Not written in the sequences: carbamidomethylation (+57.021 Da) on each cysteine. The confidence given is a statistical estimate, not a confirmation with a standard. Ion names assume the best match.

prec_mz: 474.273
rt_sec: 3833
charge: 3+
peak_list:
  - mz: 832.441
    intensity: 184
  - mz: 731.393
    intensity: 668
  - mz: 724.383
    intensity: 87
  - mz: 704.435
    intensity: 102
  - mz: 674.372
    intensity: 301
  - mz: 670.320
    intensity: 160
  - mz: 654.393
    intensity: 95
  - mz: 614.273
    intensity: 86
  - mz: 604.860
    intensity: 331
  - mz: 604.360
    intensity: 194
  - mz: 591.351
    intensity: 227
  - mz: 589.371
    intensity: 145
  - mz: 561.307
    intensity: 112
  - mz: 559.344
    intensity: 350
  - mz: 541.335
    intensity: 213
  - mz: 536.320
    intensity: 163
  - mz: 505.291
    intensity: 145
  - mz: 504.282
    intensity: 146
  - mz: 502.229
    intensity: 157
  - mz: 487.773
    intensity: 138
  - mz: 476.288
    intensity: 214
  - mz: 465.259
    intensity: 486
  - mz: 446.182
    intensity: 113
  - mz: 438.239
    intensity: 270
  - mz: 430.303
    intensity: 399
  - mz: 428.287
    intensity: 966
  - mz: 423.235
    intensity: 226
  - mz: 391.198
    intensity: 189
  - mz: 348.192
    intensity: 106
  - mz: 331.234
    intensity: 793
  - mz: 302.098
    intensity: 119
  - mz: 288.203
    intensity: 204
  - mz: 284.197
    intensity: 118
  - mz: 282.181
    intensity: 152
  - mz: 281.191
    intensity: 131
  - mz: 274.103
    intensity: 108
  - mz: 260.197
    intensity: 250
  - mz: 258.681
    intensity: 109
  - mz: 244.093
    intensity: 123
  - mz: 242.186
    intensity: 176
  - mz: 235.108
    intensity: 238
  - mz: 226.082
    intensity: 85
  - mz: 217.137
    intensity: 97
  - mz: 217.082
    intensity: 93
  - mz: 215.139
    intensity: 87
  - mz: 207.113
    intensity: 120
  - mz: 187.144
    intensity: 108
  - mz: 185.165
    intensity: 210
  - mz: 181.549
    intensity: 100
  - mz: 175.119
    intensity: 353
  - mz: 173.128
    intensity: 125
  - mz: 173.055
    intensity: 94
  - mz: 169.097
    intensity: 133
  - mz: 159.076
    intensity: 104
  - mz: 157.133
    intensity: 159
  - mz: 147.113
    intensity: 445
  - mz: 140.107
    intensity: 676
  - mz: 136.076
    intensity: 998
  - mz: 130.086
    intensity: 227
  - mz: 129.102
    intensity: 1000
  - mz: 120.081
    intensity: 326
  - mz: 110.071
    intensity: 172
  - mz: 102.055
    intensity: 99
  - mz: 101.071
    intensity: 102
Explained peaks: y1 +K 147.113, y2 +K(prop) 331.234, y3 +V 430.303, y4 +E 559.344, y5 +D 674.372, y6 +G 731.393, y7 +T 832.441, b2 +LK 242.186, b4 +YA 476.288, b5 +L 589.371, y1-H2O 129.102, y1-NH3 130.086, y4-H2O 541.335, int(TGD) 274.103, int(GDE) 302.098, int(YAL) 348.192, imm. E 102.055, imm. Y 136.076
Assignment: LKYALTGDEVK(prop)K [very likely]
PTMs: propionylation on K11
Molecular formula: C65H109N15O20
Monoisotopic mass: 1419.7973 Da
Matched intensity: 42%
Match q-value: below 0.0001
Precursor neutral mass: 1419.797 Da

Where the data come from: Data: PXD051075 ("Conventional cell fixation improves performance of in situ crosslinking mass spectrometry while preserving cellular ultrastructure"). Organisms in this study: Escherichia coli and Homo sapiens. Sample details: strain: A549; material: cells; treatment: 4% formaldehyde fixation; dose: 1 mM labeling reagent; time: 30 min labeling; medium: Ham's F-12K with 10% FBS. The protease here was trypsin. These are HCD spectra acquired on Orbitrap Eclipse.